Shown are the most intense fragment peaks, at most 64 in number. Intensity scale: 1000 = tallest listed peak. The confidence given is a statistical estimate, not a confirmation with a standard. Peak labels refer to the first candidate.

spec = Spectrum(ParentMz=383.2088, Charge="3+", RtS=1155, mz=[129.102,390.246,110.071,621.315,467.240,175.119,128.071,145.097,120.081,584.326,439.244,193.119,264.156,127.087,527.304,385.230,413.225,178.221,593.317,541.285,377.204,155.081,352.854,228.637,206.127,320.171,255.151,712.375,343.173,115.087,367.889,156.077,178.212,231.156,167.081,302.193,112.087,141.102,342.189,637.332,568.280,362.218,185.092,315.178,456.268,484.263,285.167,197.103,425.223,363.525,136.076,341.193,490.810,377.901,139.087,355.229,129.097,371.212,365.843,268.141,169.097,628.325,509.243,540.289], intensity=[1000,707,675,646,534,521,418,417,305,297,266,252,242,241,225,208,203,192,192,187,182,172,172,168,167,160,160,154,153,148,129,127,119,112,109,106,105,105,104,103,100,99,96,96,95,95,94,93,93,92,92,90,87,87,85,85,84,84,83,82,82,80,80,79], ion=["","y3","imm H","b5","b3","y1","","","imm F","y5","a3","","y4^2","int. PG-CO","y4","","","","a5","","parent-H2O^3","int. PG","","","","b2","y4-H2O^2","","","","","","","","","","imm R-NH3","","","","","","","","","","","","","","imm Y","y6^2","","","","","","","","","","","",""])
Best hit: RYFPGHSKR
Chance of being right: 99%
PTMs: none | Formula: C52H78N18O12 | Calculated monoisotopic mass: 1146.6047 Da | Precursor mass error: -0.1 ppm | Share of listed intensity explained: 46% | Protein: WD repeat-containing protein 82 (WDR82, Q6UXN9) | Organism: Homo sapiens

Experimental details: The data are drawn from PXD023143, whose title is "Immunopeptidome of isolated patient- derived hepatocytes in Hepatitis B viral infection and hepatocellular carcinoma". Organism: Homo sapiens. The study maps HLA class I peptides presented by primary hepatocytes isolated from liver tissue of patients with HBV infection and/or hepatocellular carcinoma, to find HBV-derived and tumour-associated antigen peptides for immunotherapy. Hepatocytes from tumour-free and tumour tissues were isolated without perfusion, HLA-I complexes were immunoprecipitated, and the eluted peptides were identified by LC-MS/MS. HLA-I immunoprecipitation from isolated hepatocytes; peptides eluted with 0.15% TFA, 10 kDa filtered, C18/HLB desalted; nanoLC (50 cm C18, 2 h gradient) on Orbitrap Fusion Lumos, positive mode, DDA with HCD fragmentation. The sample: extract: HLA-I bound peptides (immunoprecipitation). Digestion: none; peptides measured without protease treatment. Acquired on Orbitrap Fusion Lumos with HCD.